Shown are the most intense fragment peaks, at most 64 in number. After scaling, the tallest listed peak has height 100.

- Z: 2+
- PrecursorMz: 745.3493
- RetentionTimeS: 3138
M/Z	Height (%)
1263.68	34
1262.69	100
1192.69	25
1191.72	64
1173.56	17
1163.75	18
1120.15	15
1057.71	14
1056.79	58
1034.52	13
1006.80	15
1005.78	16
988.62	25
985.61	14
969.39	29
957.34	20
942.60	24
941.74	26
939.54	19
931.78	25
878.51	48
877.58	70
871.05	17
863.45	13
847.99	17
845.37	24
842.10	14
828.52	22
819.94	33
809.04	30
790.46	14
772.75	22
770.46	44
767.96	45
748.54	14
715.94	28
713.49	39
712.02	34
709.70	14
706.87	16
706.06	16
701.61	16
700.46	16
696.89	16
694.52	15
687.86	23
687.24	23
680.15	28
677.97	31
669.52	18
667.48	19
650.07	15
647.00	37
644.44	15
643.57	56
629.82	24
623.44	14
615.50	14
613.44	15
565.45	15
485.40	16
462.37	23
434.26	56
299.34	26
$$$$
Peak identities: y5+ = 434.26; y8+ +KLD = 790.46; y9+ +S = 877.58; y11+ +WQ = 1191.72; y12+ +A = 1262.69; b3+ +VQA = 299.34; b4+ +W = 485.40; b5+ +Q = 613.44; b6+ +S = 700.46; b7+ +K = 828.52; b8+ +L = 941.74; b9+ +D = 1056.79; b12++ +GGD = 643.57; y10-NH3+ = 988.62; y9+ isotope = 878.51; b9+ isotope = 1057.71; y11+ isotope = 1192.69; y12+ isotope = 1263.68
Sequence: VQAWQSKLDGGDGE
Confidence: high, 99%
PTMs: none; Formula: C63H96N18O24; Mass error: -0.3 ppm; Explained intensity: 41%; Cleavages seen: 9 of 13; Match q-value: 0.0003; From protein: DNA mismatch repair protein MutS (mutS, A0A8T5CHU7); Position in protein: 911-924; Organism: Haloferax volcanii; Neutral mass: 1488.684 Da; Order not fixed by the main ion series: V1-Q2, G10-D12, G13-E14

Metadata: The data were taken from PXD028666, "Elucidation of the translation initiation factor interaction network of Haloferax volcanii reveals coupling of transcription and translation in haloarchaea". Derived from Haloferax volcanii. Conditions of this sample: material: cytoplasmic extract, nickel affinity eluate; extract: His6-tag co-affinity isolation, tryptic digest. enzyme=trypsin. The instrument was LTQ Orbitrap Velos, and the fragmentation method was CID. Fragment tolerance: 0.5 m/z.